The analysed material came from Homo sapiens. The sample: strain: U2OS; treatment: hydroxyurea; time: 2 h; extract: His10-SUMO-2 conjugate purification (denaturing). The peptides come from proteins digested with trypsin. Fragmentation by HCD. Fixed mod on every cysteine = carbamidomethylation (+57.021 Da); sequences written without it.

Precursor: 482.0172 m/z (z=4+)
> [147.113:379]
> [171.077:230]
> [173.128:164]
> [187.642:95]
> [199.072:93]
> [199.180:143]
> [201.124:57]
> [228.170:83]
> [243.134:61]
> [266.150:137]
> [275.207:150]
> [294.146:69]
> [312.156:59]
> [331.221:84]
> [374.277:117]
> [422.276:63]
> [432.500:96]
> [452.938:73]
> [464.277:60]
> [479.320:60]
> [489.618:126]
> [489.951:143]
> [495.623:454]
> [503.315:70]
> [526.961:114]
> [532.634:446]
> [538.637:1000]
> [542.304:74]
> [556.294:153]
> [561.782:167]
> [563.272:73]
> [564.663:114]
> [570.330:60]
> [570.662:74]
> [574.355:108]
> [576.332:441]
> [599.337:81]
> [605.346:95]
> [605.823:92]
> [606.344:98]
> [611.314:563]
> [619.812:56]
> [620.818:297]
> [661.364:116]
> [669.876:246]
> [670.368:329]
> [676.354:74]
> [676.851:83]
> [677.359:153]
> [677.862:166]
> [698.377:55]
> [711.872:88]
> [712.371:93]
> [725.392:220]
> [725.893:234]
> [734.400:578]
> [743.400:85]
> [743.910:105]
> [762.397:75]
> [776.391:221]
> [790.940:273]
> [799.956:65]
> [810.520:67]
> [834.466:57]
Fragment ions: 147.113 [y1 +K], 275.207 [y2 +K], 374.277 [y3 +V], 187.642 [y3++], 503.315 [y4 +E], 574.355 [y5 +A], 452.938 [y11+++], 495.623 [y12+++ +Q], 538.637 [y13+++ +E], 576.332 [y14+++ +L], 432.500 [y14++++], 605.346 [y15+++ +S], 199.072 [b2 +[-17.0265]-QS], 312.156 [b3 +L], 563.272 [b9++], 619.812 [b10++ +L], 676.354 [b11++ +I], 711.872 [b12++ +A], 776.391 [b13++ +E], 294.146 [b3-H2O], 171.077 [a2], 676.851 [b11++ M+1], 712.371 [b12++ M+1]
Likeliest peptide: [-17.0265]-QSLEQERDRLIAEVKK
Confidence: 99%
Mods: cyclisation to pyroglutamate on the N-terminus
Molecular formula: C82H141N25O28
Bond coverage: 12 of 15
From protein: MYND-type zinc finger-containing chromatin reader ZMYND8 (ZMYND8, Q9ULU4)
Residues: 994-1009
Order not shown by the fragments: E6-R9